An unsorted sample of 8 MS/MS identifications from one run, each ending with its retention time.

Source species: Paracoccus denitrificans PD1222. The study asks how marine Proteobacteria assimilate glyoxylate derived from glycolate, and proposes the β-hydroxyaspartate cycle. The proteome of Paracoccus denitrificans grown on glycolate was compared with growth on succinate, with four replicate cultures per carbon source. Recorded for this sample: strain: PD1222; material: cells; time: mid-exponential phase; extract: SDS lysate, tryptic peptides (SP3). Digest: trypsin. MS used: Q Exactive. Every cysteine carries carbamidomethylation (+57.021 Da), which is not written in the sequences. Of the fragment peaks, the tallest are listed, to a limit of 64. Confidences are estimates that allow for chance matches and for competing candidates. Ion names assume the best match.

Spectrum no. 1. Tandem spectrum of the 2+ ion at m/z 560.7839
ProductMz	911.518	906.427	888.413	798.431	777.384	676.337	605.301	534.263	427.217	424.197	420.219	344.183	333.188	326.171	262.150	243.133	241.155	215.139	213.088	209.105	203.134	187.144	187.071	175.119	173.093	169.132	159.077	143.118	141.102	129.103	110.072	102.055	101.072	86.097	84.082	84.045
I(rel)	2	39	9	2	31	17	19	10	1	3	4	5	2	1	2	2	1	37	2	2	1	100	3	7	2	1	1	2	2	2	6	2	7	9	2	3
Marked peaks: imm(E-H2O) 84.045 | imm(L/I) 86.097 | imm(E) 102.055 | int SA 159.077 | int TA 173.093 | y1 175.119 | a2 187.144 | b2 215.139 | int LE 243.133 | y2 262.150 | b3-H2O 326.171 | y3 333.188 | b3 344.183 | y4 420.219 | b4-H2O 427.217 | y5 534.263 | y6 605.301 | y7 676.337 | y8 777.384 | y9-H2O 888.413 | y9 906.427
Match: TLETAANSASR (very strong, 99%)
RT (min): 14.6

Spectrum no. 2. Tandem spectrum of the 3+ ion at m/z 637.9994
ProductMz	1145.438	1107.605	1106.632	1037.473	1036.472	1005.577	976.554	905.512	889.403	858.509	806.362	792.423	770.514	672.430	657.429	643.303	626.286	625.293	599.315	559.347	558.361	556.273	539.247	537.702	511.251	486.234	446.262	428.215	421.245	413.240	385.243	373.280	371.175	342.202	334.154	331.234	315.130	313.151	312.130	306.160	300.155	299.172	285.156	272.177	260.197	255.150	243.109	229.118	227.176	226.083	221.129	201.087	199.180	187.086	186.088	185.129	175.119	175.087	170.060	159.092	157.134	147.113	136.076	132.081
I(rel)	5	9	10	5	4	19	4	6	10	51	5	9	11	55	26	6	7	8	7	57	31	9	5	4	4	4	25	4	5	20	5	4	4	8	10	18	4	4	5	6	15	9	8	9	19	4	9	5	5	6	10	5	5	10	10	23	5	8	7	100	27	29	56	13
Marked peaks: imm(Y) 136.076 | y1 147.113 | a2 157.134 | imm(W) 159.092 | b2 185.129 | int LL-CO 199.180 | int AE 201.087 | int LL 227.176 | int LD 229.118 | int NQ 243.109 | y2 260.197 | int LDA 300.155 | int FW-CO 306.160 | int AEN 315.130 | y3 331.234 | int FW 334.154 | int LLD 342.202 | int LLDA 413.240 | y7-NH3++ 421.245 | b4 428.215 | y4 446.262 | b5-NH3 539.247 | b5 556.273 | y5 559.347 | b6-H2O 625.293 | b6 643.303 | y6 672.430 | b7 806.362 | y7 858.509 | b8-H2O 889.403 | y8 1005.577 | b9-H2O 1036.472 | b9-H2O isotope 1037.473 | y9 1106.632
Match: LAENQSYTFWLLDAIK (very strong, 99%)
RT (min): 128.6

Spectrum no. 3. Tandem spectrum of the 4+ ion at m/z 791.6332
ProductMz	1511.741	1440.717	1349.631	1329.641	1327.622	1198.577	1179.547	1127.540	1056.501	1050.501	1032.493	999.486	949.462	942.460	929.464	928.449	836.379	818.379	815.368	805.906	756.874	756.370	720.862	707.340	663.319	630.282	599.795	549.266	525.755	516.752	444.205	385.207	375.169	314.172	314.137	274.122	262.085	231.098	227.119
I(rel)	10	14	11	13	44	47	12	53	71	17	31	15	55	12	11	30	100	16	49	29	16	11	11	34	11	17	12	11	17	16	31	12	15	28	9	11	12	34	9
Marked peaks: int TE 231.098 | int TC 262.085 | int CL 274.122 | int AEL 314.172 | int TCL 375.169 | int AIEA 385.207 | y3 444.205 | b10-H2O++ 516.752 | b10++ 525.755 | b5 549.266 | y11++ 599.795 | y4 630.282 | b7 707.340 | y13++ 720.862 | y14++ 756.370 | y14++ isotope 756.874 | y15++ 805.906 | y6 815.368 | b8-H2O 818.379 | b8 836.379 | y7 928.449 | y17++ 942.460 | b9 949.462 | y8 999.486 | b10-H2O 1032.493 | b10 1050.501 | y9 1056.501 | y10 1127.540 | b11 1179.547 | y11 1198.577 | y12 1327.622 | y25-H2O++ 1349.631 | y13 1440.717 | y14 1511.741
Match: KGDFTSAELTETCLVAIEAAGALNAWCHK (very strong, 99%)
RT (min): 125.1

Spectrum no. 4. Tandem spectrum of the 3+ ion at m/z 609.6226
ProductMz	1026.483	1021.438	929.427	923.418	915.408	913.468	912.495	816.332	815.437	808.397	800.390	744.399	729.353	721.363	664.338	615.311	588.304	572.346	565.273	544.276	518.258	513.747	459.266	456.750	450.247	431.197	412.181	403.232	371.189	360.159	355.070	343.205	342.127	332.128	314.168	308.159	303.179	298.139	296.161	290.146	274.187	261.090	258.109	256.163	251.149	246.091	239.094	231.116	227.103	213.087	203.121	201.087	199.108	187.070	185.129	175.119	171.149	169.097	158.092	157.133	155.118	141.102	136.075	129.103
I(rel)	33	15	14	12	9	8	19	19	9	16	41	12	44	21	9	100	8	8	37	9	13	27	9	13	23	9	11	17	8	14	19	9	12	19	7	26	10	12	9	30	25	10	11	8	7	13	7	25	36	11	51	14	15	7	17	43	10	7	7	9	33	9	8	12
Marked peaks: int AL-CO 157.133 | y1-NH3 158.092 | y1 175.119 | int AL 185.129 | int AD 187.070 | int PE-CO 199.108 | int EA 201.087 | a2 203.121 | int DP 213.087 | int PE 227.103 | b2 231.116 | int AAD 258.109 | int ME 261.090 | y2 274.187 | int EAL-H2O 296.161 | int PEA 298.139 | y5++ 308.159 | int EAL 314.168 | int MEA 332.128 | int DPE 342.127 | b3 360.159 | y3 403.232 | int PEAN 412.181 | b4 431.197 | y9++ 513.747 | y4 518.258 | b5 544.276 | b6 615.311 | y6 729.353 | y7 800.390 | y8 929.427 | y9 1026.483
Match: VMEALAADPEANPDEVR (very strong, 99%)
Apparently also in the isolation window: MNIDASSSTDSGVDFGAR/3 at m/z 610.60, with b2 246.091 | y3 303.179 | y4 450.247 | y5 565.273 | y6 664.338 | y7 721.363 | y8 808.397 | y9 923.418
RT (min): 54.3

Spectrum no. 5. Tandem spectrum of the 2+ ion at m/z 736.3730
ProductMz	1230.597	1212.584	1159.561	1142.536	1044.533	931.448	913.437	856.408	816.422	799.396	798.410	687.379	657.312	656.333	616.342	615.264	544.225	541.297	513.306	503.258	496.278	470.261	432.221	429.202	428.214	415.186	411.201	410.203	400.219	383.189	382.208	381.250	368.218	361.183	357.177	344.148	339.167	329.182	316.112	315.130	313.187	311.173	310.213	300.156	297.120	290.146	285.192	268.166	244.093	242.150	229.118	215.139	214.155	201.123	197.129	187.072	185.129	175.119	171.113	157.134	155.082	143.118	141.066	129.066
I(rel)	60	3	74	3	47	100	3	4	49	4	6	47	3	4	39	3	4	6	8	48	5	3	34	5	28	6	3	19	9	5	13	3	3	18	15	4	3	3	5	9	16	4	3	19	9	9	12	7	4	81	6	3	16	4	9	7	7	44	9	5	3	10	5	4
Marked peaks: b2 129.066 | int GI-CO 143.118 | int IA-CO 157.134 | int GI 171.113 | y1 175.119 | int IA 185.129 | int AD 187.072 | int DL-CO 201.123 | a3 214.155 | int DL 229.118 | b3 242.150 | a4 285.192 | y2 290.146 | int IAD 300.156 | b4 313.187 | int DEA 316.112 | int DLD 344.148 | int GIAD 357.177 | y3 361.183 | a5 400.219 | b5-H2O 410.203 | int ADLD 415.186 | b5 428.214 | int LDEA 429.202 | y4 432.221 | y5 503.258 | a6 513.306 | b6 541.297 | y6 616.342 | y7 687.379 | y8-H2O 798.410 | y8-NH3 799.396 | y8 816.422 | b9 856.408 | y9-H2O 913.437 | y9 931.448 | y10 1044.533 | y11-NH3 1142.536 | y11 1159.561 | y12-H2O 1212.584 | y12 1230.597
Match: AGIADLDEALAAADR (very strong, 99%)
RT (min): 87.0

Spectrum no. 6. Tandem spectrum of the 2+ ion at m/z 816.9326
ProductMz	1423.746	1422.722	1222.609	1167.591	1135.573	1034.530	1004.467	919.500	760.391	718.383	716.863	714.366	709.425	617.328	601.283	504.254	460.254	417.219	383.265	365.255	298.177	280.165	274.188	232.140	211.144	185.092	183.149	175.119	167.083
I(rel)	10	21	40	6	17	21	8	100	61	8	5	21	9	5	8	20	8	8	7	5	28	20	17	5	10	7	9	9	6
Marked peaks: int PS-H2O 167.083 | y1 175.119 | a2 183.149 | int PS 185.092 | b2 211.144 | y2 274.188 | b3-H2O 280.165 | b3 298.177 | y4 460.254 | int PSISTD 601.283 | b7 714.366 | y14++ 760.391 | y8 919.500 | y9 1034.530 | y10 1135.573 | y11 1222.609 | y13 1422.722
Match: IPSISTDPAYKGEVR (very strong, 99%)
RT (min): 42.9

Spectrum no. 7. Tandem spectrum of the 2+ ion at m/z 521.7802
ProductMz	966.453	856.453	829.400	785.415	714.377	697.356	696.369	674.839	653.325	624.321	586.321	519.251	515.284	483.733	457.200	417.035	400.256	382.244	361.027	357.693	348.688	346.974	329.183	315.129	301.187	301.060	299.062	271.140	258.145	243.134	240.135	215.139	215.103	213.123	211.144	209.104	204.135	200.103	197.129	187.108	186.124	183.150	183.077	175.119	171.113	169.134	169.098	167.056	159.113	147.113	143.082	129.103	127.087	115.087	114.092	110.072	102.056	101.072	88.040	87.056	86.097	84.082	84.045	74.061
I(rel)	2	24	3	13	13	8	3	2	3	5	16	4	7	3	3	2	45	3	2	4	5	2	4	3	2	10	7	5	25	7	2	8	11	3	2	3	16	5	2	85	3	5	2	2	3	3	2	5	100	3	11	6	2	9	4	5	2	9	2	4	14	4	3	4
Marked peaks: imm(Q-NH3) 84.045 | imm(K-NH3) 84.082 | imm(D) 88.040 | imm(Q) 101.072 | int AA-CO 115.087 | y1-H2O 129.103 | int AA 143.082 | y1 147.113 | a2 159.113 | b2-H2O 169.098 | int PV-CO 169.134 | int VA 171.113 | y2-H2O 186.124 | b2 187.108 | int PV 197.129 | int AQ 200.103 | y2 204.135 | b3-H2O 240.135 | b3 258.145 | int AAQ 271.140 | a4 301.187 | int QAD 315.129 | b4 329.183 | y7-H2O++ 348.688 | y7++ 357.693 | y4-H2O 382.244 | y4 400.256 | y5 515.284 | y6 586.321 | y7-H2O 696.369 | y7-NH3 697.356 | y7 714.377 | y8 785.415 | y9 856.453
Match: SVAAQADPVGK (very strong, 99%)
RT (min): 17.9

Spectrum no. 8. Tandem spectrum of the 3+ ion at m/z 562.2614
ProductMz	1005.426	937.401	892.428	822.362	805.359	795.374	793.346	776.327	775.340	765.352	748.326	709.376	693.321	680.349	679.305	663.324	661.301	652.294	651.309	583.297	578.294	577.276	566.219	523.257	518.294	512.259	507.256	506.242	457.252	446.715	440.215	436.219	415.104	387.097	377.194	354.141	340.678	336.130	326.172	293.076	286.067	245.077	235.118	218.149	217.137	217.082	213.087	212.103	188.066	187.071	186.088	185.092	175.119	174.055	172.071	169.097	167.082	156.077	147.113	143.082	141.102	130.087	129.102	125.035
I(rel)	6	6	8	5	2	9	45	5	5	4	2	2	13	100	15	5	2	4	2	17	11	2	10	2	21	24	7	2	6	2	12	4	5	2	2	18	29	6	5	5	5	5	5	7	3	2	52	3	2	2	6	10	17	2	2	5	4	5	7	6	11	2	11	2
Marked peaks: int PA-CO 141.102 | int AA 143.082 | int PA 169.097 | y1 175.119 | int PD-CO 185.092 | int NP 212.103 | int PD 213.087 | b2 217.082 | int HP 235.118 | int PDL 326.172 | b3-H2O 336.130 | y6++ 340.678 | b3 354.141 | int PAAH 377.194 | int PDLN 440.215 | y8++ 446.715 | y4 512.259 | b5 566.219 | y5 583.297 | a6 651.309 | int PDLNPD 652.294 | b6-H2O 661.301 | y6-NH3 663.324 | b6 679.305 | y6 680.349 | a7 765.352 | b7-H2O 775.340 | b7-NH3 776.327 | b7 793.346 | y7 795.374 | y8 892.428 | b9 1005.426
Match: TDHPDLNPDPAAHER (very strong, 99%)
RT (min): 20.7